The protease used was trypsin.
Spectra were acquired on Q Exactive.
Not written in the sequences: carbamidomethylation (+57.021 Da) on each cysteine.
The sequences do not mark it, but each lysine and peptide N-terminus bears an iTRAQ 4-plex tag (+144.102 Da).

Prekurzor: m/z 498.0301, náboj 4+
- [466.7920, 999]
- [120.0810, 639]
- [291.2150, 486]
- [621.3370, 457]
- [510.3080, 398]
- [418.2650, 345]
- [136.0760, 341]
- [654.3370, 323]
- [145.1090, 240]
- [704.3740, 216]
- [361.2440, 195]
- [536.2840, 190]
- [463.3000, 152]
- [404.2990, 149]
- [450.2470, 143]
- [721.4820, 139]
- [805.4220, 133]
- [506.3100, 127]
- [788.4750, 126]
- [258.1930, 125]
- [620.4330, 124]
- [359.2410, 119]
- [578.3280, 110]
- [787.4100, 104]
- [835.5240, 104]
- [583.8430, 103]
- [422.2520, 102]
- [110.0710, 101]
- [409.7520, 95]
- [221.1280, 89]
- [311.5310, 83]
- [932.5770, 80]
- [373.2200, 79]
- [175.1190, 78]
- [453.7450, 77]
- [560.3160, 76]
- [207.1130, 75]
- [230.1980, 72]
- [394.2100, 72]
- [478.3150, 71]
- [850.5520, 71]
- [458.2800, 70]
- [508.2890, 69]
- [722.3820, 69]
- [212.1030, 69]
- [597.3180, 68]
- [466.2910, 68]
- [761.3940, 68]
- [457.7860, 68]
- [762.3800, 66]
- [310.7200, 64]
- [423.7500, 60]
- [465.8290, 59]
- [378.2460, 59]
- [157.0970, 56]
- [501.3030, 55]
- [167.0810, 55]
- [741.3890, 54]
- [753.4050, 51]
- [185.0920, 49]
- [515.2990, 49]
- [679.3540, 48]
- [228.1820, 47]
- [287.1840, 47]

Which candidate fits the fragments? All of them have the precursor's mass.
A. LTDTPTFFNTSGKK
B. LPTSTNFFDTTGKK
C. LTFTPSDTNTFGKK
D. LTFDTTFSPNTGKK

LTFDTTFSPNTGKK, listed as D.

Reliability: 99%
Interpreted peaks:
  291.2150 y(1)+ +K
  620.4330 y(3)+ +GK
  310.7200 y(3)++
  721.4820 y(4)+ +T
  361.2440 y(4)++
  835.5240 y(5)+ +N
  418.2650 y(5)++
  932.5770 y(6)+ +P
  466.7920 y(6)++
  311.5310 y(6)+++
  510.3080 y(7)++ +S
  583.8430 y(8)++ +F
  258.1930 b(1)+ +L
  359.2410 b(2)+ +T
  506.3100 b(3)+ +F
  621.3370 b(4)+ +D
  722.3820 b(5)+ +T
  409.7520 y(5)-NH3++
  457.7860 y(6)-H2O++
  458.2800 y(6)-NH3++
  501.3030 y(7)-H2O++
  704.3740 b(5)-H2O+
  805.4220 b(6)-H2O+
  230.1980 a(1)+
  478.3150 a(3)+
  157.0970 internal-SP-CO
  167.0810 internal-SP-H2O
  185.0920 internal-SP
  212.1030 internal-PN
  120.0810 imm F
  145.1090 tag ion